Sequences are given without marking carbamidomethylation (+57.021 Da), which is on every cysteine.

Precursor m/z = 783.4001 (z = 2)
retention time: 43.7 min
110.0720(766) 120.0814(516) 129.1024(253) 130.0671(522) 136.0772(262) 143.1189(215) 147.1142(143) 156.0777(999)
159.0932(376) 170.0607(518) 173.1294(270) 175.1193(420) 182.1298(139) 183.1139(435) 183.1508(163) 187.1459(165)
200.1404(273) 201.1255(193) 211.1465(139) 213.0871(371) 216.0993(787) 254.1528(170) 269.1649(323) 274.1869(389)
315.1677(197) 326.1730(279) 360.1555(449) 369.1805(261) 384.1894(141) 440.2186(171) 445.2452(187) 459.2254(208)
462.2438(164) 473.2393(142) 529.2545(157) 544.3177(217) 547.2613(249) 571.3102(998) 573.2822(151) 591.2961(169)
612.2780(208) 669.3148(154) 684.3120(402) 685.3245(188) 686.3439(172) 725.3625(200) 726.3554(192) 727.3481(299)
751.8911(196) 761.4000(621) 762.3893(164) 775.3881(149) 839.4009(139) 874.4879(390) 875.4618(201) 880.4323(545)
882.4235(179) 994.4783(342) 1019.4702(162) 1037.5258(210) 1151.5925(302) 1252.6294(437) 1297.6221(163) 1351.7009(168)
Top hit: LPDFVNPVHYDLH [near certain, 99%]
Mods: none; Monoisotopic mass: 1564.7674 Da; Mass error: +11.6 ppm; Share of listed intensity explained: 37%; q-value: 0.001; Source protein: Glutamyl aminopeptidase (ENPEP, Q07075); Protein positions: 93-105; Taxon: Homo sapiens; Specificity: one end was not made by the enzyme
Fragment assignments:
110.0720(766)[imm(H)] 120.0814(516)[imm(F)] 129.1024(253)[unknown] 130.0671(522)[unknown] 136.0772(262)[imm(Y)] 143.1189(215)[unknown] 147.1142(143)[unknown] 156.0777(999)[y1]
159.0932(376)[unknown] 170.0607(518)[unknown] 173.1294(270)[unknown] 175.1193(420)[unknown] 182.1298(139)[unknown] 183.1139(435)[unknown] 183.1508(163)[a2] 187.1459(165)[unknown]
200.1404(273)[unknown] 201.1255(193)[unknown] 211.1465(139)[b2] 213.0871(371)[unknown] 216.0993(787)[unknown] 254.1528(170)[unknown] 269.1649(323)[y2] 274.1869(389)[unknown]
315.1677(197)[unknown] 326.1730(279)[b3] 360.1555(449)[int. PDF] 369.1805(261)[unknown] 384.1894(141)[y3] 440.2186(171)[unknown] 445.2452(187)[a4] 459.2254(208)[int. PDFV]
462.2438(164)[unknown] 473.2393(142)[b4] 529.2545(157)[unknown] 544.3177(217)[unknown] 547.2613(249)[y4] 571.3102(998)[unknown] 573.2822(151)[unknown] 591.2961(169)[unknown]
612.2780(208)[int. PVHYD] 669.3148(154)[b6-17] 684.3120(402)[y5] 685.3245(188)[unknown] 686.3439(172)[b6] 725.3625(200)[int. PVHYDL] 726.3554(192)[unknown] 727.3481(299)[unknown]
751.8911(196)[unknown] 761.4000(621)[unknown] 762.3893(164)[unknown] 775.3881(149)[unknown] 839.4009(139)[unknown] 874.4879(390)[unknown] 875.4618(201)[unknown] 880.4323(545)[y7]
882.4235(179)[unknown] 994.4783(342)[y8] 1019.4702(162)[unknown] 1037.5258(210)[unknown] 1151.5925(302)[unknown] 1252.6294(437)[unknown] 1297.6221(163)[b11] 1351.7009(168)[unknown]

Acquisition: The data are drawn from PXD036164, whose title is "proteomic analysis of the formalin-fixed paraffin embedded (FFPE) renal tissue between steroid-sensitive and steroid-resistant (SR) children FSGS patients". Material from Homo sapiens was analysed. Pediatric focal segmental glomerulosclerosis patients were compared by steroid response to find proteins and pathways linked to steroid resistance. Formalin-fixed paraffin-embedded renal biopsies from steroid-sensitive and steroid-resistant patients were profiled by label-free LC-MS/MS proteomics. Sample details: material: kidney biopsy, formalin-fixed paraffin-embedded; clinical group: focal segmental glomerulosclerosis (children). Cleavage enzyme: trypsin. The peptide ions were fragmented by HCD; the mass spectrometer was Q Exactive HF.